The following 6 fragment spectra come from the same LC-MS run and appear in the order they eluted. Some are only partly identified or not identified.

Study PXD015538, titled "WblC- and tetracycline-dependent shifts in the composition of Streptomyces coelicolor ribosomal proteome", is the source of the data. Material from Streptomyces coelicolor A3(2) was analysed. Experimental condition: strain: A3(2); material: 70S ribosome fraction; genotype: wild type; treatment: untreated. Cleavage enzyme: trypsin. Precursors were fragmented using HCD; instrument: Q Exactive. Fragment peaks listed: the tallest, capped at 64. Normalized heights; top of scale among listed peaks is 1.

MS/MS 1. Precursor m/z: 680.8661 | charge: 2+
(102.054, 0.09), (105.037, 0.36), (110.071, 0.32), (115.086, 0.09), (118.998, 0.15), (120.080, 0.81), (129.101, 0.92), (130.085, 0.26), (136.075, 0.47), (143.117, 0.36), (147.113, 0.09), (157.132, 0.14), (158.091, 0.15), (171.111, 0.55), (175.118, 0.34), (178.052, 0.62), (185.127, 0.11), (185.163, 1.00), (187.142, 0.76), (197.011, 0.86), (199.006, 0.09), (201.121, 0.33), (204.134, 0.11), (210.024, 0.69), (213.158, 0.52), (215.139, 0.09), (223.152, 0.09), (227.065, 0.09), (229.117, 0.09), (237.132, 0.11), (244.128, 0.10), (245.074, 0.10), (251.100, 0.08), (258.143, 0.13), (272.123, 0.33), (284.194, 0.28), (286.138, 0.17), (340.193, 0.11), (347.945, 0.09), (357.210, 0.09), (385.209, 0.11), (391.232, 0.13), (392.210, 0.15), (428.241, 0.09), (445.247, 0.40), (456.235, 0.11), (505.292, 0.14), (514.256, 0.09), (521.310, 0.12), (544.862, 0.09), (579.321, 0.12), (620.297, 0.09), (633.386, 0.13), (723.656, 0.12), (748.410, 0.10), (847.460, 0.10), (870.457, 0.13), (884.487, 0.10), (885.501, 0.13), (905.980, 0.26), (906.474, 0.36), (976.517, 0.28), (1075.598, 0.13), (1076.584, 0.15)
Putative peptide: GDIVEVDKISTGK (prob. 0.85)
Assignments:
(102.054, 0.09) imm(E), (105.037, 0.36) ?, (110.071, 0.32) ?, (115.086, 0.09) ?, (118.998, 0.15) ?, (120.080, 0.81) ?, (129.101, 0.92) y1-H2O, (130.085, 0.26) y1-NH3, (136.075, 0.47) ?, (143.117, 0.36) ?, (147.113, 0.09) y1, (157.132, 0.14) ?, (158.091, 0.15) ?, (171.111, 0.55) ?, (175.118, 0.34) ?, (178.052, 0.62) ?, (185.127, 0.11) ?, (185.163, 1.00) ?, (187.142, 0.76) ?, (197.011, 0.86) ?, (199.006, 0.09) ?, (201.121, 0.33) ?, (204.134, 0.11) y2, (210.024, 0.69) ?, (213.158, 0.52) ?, (215.139, 0.09) ?, (223.152, 0.09) ?, (227.065, 0.09) ?, (229.117, 0.09) ?, (237.132, 0.11) ?, (244.128, 0.10) ?, (245.074, 0.10) ?, (251.100, 0.08) ?, (258.143, 0.13) a3, (272.123, 0.33) ?, (284.194, 0.28) ?, (286.138, 0.17) b3, (340.193, 0.11) ?, (347.945, 0.09) ?, (357.210, 0.09) a4, (385.209, 0.11) b4, (391.232, 0.13) ?, (392.210, 0.15) y4, (428.241, 0.09) ?, (445.247, 0.40) ?, (456.235, 0.11) ?, (505.292, 0.14) y5, (514.256, 0.09) b5, (521.310, 0.12) ?, (544.862, 0.09) ?, (579.321, 0.12) ?, (620.297, 0.09) ?, (633.386, 0.13) y6, (723.656, 0.12) ?, (748.410, 0.10) y7, (847.460, 0.10) ?, (870.457, 0.13) ?, (884.487, 0.10) ?, (885.501, 0.13) ?, (905.980, 0.26) ?, (906.474, 0.36) ?, (976.517, 0.28) y9, (1075.598, 0.13) y10, (1076.584, 0.15) ?

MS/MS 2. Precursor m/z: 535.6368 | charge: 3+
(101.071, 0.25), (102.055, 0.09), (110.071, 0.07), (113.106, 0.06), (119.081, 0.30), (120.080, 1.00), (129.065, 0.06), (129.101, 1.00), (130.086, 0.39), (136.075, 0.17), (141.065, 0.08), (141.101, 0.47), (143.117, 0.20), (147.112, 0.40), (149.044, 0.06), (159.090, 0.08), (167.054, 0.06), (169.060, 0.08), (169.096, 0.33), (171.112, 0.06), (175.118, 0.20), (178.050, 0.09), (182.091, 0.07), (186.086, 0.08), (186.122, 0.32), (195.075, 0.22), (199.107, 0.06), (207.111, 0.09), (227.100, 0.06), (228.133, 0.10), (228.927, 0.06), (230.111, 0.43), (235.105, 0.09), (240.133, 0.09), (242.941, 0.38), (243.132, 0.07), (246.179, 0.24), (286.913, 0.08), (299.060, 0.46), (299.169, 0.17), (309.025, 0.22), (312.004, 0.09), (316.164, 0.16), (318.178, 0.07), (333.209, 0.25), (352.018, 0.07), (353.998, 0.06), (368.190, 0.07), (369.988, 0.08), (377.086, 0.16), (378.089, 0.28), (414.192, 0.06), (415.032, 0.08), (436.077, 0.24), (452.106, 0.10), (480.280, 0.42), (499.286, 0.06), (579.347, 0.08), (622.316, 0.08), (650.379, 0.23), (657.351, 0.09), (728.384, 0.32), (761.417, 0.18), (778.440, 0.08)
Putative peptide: TQIK(cam)EAVQAVFSVK (prob. 0.55); TQIKE(cam)AVQAVFSVK (prob. 0.10)
The fragments leave the site open.
Assignments (best match):
(101.071, 0.25) imm(Q), (102.055, 0.09) imm(E), (110.071, 0.07) ?, (113.106, 0.06) ?, (119.081, 0.30) ?, (120.080, 1.00) imm(F), (129.065, 0.06) ?, (129.101, 1.00) y1-H2O, (130.086, 0.39) y1-NH3, (136.075, 0.17) ?, (141.065, 0.08) ?, (141.101, 0.47) ?, (143.117, 0.20) ?, (147.112, 0.40) y1, (149.044, 0.06) ?, (159.090, 0.08) ?, (167.054, 0.06) ?, (169.060, 0.08) ?, (169.096, 0.33) ?, (171.112, 0.06) ?, (175.118, 0.20) ?, (178.050, 0.09) ?, (182.091, 0.07) ?, (186.086, 0.08) ?, (186.122, 0.32) ?, (195.075, 0.22) ?, (199.107, 0.06) ?, (207.111, 0.09) ?, (227.100, 0.06) ?, (228.133, 0.10) ?, (228.927, 0.06) ?, (230.111, 0.43) b2, (235.105, 0.09) ?, (240.133, 0.09) ?, (242.941, 0.38) ?, (243.132, 0.07) ?, (246.179, 0.24) y2, (286.913, 0.08) ?, (299.060, 0.46) ?, (299.169, 0.17) int(AVQ), (309.025, 0.22) ?, (312.004, 0.09) ?, (316.164, 0.16) ?, (318.178, 0.07) int(AVF), (333.209, 0.25) y3, (352.018, 0.07) ?, (353.998, 0.06) ?, (368.190, 0.07) ?, (369.988, 0.08) ?, (377.086, 0.16) ?, (378.089, 0.28) ?, (414.192, 0.06) ?, (415.032, 0.08) ?, (436.077, 0.24) ?, (452.106, 0.10) ?, (480.280, 0.42) y4, (499.286, 0.06) int(IK(cam)EA), (579.347, 0.08) y5, (622.316, 0.08) ?, (650.379, 0.23) y6, (657.351, 0.09) b5, (728.384, 0.32) b6, (761.417, 0.18) y7-NH3, (778.440, 0.08) y7

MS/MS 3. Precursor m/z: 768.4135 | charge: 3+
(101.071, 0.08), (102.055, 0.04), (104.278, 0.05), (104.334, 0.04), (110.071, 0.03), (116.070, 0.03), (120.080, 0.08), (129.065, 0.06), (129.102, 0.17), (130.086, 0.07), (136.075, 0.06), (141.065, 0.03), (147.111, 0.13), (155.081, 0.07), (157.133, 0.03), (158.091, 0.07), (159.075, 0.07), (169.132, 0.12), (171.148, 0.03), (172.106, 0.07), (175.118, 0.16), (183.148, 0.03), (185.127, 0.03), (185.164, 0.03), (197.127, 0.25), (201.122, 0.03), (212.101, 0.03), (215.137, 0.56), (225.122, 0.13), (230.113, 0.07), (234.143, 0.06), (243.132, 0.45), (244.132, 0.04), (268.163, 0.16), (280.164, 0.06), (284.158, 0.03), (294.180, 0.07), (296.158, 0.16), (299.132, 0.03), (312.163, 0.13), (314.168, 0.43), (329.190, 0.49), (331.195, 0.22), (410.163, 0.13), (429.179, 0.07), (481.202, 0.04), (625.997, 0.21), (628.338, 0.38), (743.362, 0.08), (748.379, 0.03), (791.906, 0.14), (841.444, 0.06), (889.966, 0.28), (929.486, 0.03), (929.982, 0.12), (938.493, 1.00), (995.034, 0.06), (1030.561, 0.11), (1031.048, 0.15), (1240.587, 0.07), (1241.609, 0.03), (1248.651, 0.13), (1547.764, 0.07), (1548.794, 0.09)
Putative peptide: ELALPPVSVRPAETVDAVEPGR with an M+1 precursor (prob. 0.90)
Assignments:
(101.071, 0.08) ?, (102.055, 0.04) a1, (104.278, 0.05) ?, (104.334, 0.04) ?, (110.071, 0.03) ?, (116.070, 0.03) ?, (120.080, 0.08) ?, (129.065, 0.06) ?, (129.102, 0.17) ?, (130.086, 0.07) ?, (136.075, 0.06) ?, (141.065, 0.03) ?, (147.111, 0.13) ?, (155.081, 0.07) int(PG), (157.133, 0.03) int(LA-CO), (158.091, 0.07) y1-NH3, (159.075, 0.07) ?, (169.132, 0.12) int(PV-CO), (171.148, 0.03) ?, (172.106, 0.07) ?, (175.118, 0.16) y1, (183.148, 0.03) ?, (185.127, 0.03) int(LA), (185.164, 0.03) ?, (197.127, 0.25) int(PV), (201.122, 0.03) int(TV), (212.101, 0.03) ?, (215.137, 0.56) a2, (225.122, 0.13) b2-H2O, (230.113, 0.07) ?, (234.143, 0.06) ?, (243.132, 0.45) b2, (244.132, 0.04) ?, (268.163, 0.16) ?, (280.164, 0.06) ?, (284.158, 0.03) int(PVS), (294.180, 0.07) int(PPV), (296.158, 0.16) b3-H2O, (299.132, 0.03) ?, (312.163, 0.13) y3-NH3, (314.168, 0.43) b3, (329.190, 0.49) y3, (331.195, 0.22) ?, (410.163, 0.13) ?, (429.179, 0.07) ?, (481.202, 0.04) ?, (625.997, 0.21) ?, (628.338, 0.38) y6, (743.362, 0.08) y7, (748.379, 0.03) ?, (791.906, 0.14) y15++, (841.444, 0.06) y16++, (889.966, 0.28) y17++, (929.486, 0.03) y18-H2O++, (929.982, 0.12) y18-NH3++, (938.493, 1.00) y18++, (995.034, 0.06) y19++, (1030.561, 0.11) y20++, (1031.048, 0.15) ?, (1240.587, 0.07) ?, (1241.609, 0.03) ?, (1248.651, 0.13) ?, (1547.764, 0.07) ?, (1548.794, 0.09) ?

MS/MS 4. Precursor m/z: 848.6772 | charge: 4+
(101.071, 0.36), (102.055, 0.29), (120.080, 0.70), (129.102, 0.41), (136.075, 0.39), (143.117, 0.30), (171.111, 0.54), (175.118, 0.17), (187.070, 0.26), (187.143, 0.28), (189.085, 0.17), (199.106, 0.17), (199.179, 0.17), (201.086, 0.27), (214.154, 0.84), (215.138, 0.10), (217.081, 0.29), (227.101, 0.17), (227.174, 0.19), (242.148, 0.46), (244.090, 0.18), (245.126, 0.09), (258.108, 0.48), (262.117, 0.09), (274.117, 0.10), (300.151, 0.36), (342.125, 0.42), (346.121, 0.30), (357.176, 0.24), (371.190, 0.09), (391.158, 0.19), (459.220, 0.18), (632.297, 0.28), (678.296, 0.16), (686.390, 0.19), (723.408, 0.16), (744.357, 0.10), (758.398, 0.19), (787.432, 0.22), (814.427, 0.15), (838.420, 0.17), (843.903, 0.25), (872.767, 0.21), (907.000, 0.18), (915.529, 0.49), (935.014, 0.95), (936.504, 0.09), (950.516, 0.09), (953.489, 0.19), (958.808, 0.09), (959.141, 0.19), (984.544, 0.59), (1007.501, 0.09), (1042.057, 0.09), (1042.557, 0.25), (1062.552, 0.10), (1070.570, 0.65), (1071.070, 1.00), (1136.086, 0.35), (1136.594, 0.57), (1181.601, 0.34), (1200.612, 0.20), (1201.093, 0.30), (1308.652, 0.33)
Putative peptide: IGEAFSGISEEMGDVGLAIQRAEDKTAQLQAR with an M+1 precursor (prob. 0.90)
Assignments:
(101.071, 0.36) imm(Q), (102.055, 0.29) imm(E), (120.080, 0.70) imm(F), (129.102, 0.41) ?, (136.075, 0.39) ?, (143.117, 0.30) a2, (171.111, 0.54) b2, (175.118, 0.17) y1, (187.070, 0.26) ?, (187.143, 0.28) ?, (189.085, 0.17) ?, (199.106, 0.17) ?, (199.179, 0.17) ?, (201.086, 0.27) ?, (214.154, 0.84) ?, (215.138, 0.10) ?, (217.081, 0.29) ?, (227.101, 0.17) ?, (227.174, 0.19) ?, (242.148, 0.46) int(GLA), (244.090, 0.18) ?, (245.126, 0.09) ?, (258.108, 0.48) int(GEA), (262.117, 0.09) ?, (274.117, 0.10) ?, (300.151, 0.36) b3, (342.125, 0.42) ?, (346.121, 0.30) int(SEE), (357.176, 0.24) ?, (371.190, 0.09) b4, (391.158, 0.19) ?, (459.220, 0.18) ?, (632.297, 0.28) ?, (678.296, 0.16) ?, (686.390, 0.19) y6, (723.408, 0.16) ?, (744.357, 0.10) ?, (758.398, 0.19) ?, (787.432, 0.22) y7, (814.427, 0.15) ?, (838.420, 0.17) ?, (843.903, 0.25) ?, (872.767, 0.21) y24+++, (907.000, 0.18) ?, (915.529, 0.49) y8, (935.014, 0.95) y17++, (936.504, 0.09) ?, (950.516, 0.09) ?, (953.489, 0.19) ?, (958.808, 0.09) ?, (959.141, 0.19) ?, (984.544, 0.59) y18++, (1007.501, 0.09) y28+++, (1042.057, 0.09) y19++, (1042.557, 0.25) y19++ 13C, (1062.552, 0.10) ?, (1070.570, 0.65) y20++, (1071.070, 1.00) y20++ 13C, (1136.086, 0.35) y21++, (1136.594, 0.57) y21++ 13C, (1181.601, 0.34) ?, (1200.612, 0.20) y22++, (1201.093, 0.30) ?, (1308.652, 0.33) y24++

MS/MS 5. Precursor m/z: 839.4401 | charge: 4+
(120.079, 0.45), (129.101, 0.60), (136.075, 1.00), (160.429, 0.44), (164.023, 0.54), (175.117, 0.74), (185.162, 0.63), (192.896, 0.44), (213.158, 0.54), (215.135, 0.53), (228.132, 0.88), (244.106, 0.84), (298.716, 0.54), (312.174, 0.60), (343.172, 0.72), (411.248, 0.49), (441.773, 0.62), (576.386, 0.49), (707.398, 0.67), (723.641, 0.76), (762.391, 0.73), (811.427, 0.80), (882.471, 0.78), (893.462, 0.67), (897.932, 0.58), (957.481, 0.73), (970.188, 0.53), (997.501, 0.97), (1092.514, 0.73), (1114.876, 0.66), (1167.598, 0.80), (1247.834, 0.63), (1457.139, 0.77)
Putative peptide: DKASILADTLEAVIGAVYLDQGLDAASELVHR with an M+1 precursor (prob. 0.90)
Assignments:
(120.079, 0.45) ?, (129.101, 0.60) ?, (136.075, 1.00) imm(Y), (160.429, 0.44) ?, (164.023, 0.54) ?, (175.117, 0.74) y1, (185.162, 0.63) ?, (192.896, 0.44) ?, (213.158, 0.54) ?, (215.135, 0.53) ?, (228.132, 0.88) int(GAV), (244.106, 0.84) ?, (298.716, 0.54) ?, (312.174, 0.60) y2, (343.172, 0.72) ?, (411.248, 0.49) y3, (441.773, 0.62) ?, (576.386, 0.49) ?, (707.398, 0.67) ?, (723.641, 0.76) ?, (762.391, 0.73) y14++, (811.427, 0.80) y7, (882.471, 0.78) y8, (893.462, 0.67) y16++, (897.932, 0.58) ?, (957.481, 0.73) y18++, (970.188, 0.53) ?, (997.501, 0.97) y9, (1092.514, 0.73) ?, (1114.876, 0.66) ?, (1167.598, 0.80) y11, (1247.834, 0.63) ?, (1457.139, 0.77) ?

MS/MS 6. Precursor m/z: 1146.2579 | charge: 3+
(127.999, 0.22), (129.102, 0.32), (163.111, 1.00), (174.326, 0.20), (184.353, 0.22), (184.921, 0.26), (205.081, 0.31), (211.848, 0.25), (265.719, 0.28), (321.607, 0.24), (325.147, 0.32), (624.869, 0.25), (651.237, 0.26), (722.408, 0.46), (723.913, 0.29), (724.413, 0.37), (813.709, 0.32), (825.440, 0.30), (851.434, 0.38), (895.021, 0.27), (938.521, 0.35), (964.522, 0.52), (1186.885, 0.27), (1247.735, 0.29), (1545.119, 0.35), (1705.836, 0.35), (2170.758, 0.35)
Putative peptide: VGEGAGGLLALPLVQAAASLAAELPTTADGEAVTDGE with an M+2 precursor (prob. 0.60)
Assignments:
(127.999, 0.22) ?, (129.102, 0.32) a2, (163.111, 1.00) ?, (174.326, 0.20) ?, (184.353, 0.22) ?, (184.921, 0.26) ?, (205.081, 0.31) y2, (211.848, 0.25) ?, (265.719, 0.28) ?, (321.607, 0.24) ?, (325.147, 0.32) b4-H2O, (624.869, 0.25) ?, (651.237, 0.26) ?, (722.408, 0.46) ?, (723.913, 0.29) ?, (724.413, 0.37) ?, (813.709, 0.32) ?, (825.440, 0.30) b10, (851.434, 0.38) ?, (895.021, 0.27) ?, (938.521, 0.35) b11, (964.522, 0.52) ?, (1186.885, 0.27) ?, (1247.735, 0.29) b14, (1545.119, 0.35) ?, (1705.836, 0.35) ?, (2170.758, 0.35) ?